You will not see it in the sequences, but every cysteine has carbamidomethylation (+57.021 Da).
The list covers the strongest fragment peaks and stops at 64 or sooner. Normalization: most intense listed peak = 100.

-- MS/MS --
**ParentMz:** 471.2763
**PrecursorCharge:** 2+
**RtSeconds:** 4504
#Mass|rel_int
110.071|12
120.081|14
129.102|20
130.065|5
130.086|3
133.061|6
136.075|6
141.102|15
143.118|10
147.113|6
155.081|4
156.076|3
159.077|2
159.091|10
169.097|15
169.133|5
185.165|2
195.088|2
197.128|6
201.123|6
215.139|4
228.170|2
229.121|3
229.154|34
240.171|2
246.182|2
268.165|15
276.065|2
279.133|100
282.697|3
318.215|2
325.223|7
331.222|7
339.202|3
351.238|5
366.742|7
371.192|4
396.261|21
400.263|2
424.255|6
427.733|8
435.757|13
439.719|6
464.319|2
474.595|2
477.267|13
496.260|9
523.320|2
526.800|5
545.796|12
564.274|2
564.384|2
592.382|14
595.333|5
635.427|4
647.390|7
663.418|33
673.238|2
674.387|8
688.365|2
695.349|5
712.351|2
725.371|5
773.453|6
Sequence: APVKPGIPY - 0.95
Theoretical neutral mass: 940.5382 Da
Error: -0.2 ppm
Intensity explained: 50%
Bond coverage: 5 of 8
Protein: NAD(P) transhydrogenase, mitochondrial (NNT, Q13423)
Annotated peaks:
  136.08 immonium Y
  141.10 a2
  155.08 int(PG)
  169.10 b2
  169.13 int(PV-CO)
  197.13 int(PV)
  228.17 int(VK)
  240.17 a3
  268.17 b3
  279.13 y2
  325.22 int(PVK)
  396.26 b4
  435.76 y8(2+)
  592.38 int(PVKPGI)
  635.43 a7
  663.42 b7
  674.39 y6
  773.45 y7

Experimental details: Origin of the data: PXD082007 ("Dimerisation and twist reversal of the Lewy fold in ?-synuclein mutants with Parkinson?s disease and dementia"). Sample organism: Homo sapiens. Conditions of this sample: material: brain; extract: sarkosyl-insoluble fraction; method: label-free LC-MS/MS, Q Exactive Plus. Proteolysis was carried out with trypsin. Fragmentation type: HCD.